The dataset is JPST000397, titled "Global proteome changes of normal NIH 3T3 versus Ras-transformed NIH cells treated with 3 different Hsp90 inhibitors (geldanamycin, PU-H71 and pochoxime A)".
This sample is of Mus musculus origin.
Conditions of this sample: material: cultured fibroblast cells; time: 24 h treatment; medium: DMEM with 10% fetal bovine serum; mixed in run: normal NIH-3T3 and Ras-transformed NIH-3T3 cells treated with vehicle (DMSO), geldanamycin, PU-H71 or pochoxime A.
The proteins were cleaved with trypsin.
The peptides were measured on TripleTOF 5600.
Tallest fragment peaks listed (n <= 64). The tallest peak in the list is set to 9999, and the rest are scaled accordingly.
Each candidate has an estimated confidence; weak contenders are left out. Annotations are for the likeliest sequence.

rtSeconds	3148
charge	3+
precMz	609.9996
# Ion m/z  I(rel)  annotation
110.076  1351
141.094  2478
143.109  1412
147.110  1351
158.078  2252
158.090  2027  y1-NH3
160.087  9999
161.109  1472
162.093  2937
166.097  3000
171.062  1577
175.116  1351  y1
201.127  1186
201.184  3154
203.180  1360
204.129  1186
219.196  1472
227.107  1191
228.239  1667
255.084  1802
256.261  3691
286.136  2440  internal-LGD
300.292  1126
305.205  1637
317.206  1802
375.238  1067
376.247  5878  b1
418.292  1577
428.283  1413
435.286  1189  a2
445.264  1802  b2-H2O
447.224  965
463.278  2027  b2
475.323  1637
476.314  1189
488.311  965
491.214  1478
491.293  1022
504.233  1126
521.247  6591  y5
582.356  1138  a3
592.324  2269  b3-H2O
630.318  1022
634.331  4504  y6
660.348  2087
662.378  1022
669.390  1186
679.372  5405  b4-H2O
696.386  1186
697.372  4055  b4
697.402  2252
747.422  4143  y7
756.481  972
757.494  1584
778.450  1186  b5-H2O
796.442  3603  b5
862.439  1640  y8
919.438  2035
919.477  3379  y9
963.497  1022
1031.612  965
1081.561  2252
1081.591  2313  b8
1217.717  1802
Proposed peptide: (+304.21)-ASFSVLGDILGSAMR
Est. probability: 0.99
Chemical formula: C73[13C]7H134N21[15N]O24S
Calculated monoisotopic mass: 1826.9867 Da
Precursor error: -5.3 ppm
Cleavages seen: 10 of 14
From protein: Alpha-2-macroglobulin (A2M, Q7SIH1)
Position in protein: 983-997
Protein's organism: Bos taurus
Measured neutral mass: 1826.977 Da
Order not shown by the fragments: F3-S4, G11-M14